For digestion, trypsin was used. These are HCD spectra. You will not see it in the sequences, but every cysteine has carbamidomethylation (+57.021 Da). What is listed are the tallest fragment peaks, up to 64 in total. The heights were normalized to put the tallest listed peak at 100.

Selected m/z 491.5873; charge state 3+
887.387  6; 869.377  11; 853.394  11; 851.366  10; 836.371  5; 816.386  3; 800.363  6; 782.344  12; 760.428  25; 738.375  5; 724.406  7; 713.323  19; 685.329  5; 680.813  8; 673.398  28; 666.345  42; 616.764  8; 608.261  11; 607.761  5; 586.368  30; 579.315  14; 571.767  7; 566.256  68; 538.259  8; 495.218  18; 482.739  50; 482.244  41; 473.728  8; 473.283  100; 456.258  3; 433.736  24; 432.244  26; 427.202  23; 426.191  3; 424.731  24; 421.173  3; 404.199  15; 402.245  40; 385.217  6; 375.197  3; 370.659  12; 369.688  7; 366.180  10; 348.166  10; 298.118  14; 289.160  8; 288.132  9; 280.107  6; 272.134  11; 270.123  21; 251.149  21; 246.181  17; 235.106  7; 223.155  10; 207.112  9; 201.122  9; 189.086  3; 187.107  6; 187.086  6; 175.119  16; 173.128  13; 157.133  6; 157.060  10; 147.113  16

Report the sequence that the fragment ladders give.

In neutral form, the 3+ precursor at m/z 491.5873 has a mass of 1471.740 Da.

In the y series, reading runs from the C-terminus and begins at water plus a proton (19.018):
y1 175.119: +156.101 = R
y2 289.160: +114.041 = N
y3 402.245: +113.085 = L/I
y4 473.283: +71.038 = A
y5 586.368: +113.085 = L/I
y6 673.398: +87.030 = S
y7 760.428: +87.030 = S
What remains between the final y ion and the whole peptide (MH+)? 712.32 = a gap that this step does not resolve

b series, N-terminal end first, starting from the mass of a proton (1.007):
b2 251.149: +250.142 = a gap that fits H + L/I (order open)
b3 366.180: +115.031 = D
b4 495.218: +129.038 = E
b5 566.256: +71.038 = A
b6 713.323: +147.067 = F
b7 800.363: +87.040 = S
b8 887.387: +87.024 = S

That gives <250.142>DEAFSSLALNR; these steps do not settle the rest. L is written for L/I.

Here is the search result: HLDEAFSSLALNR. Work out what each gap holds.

250.142 = HL (calculated 250.143)
The peptide's calculated mass is 1471.742 Da.

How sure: secure
Peak annotations:
- int(SL-CO), 173.128
- y1+, 175.119
- int(SL), 201.122
- int(FS-CO), 207.112
- a2+, 223.155
- int(FS), 235.106
- b2+, 251.149
- y2-NH3+, 272.134
- y2+, 289.160
- b3-H2O+, 348.166
- b3+, 366.180
- y3-NH3+, 385.217
- y3+, 402.245
- y4-NH3+, 456.258
- y4+, 473.283
- b4+, 495.218
- a5+, 538.259
- b5+, 566.256
- y5+, 586.368
- y6+, 673.398
- a6+, 685.329
- b6+, 713.323
- y7+, 760.428
- b7-H2O+, 782.344
- b7+, 800.363
- b8-H2O+, 869.377
- b8+, 887.387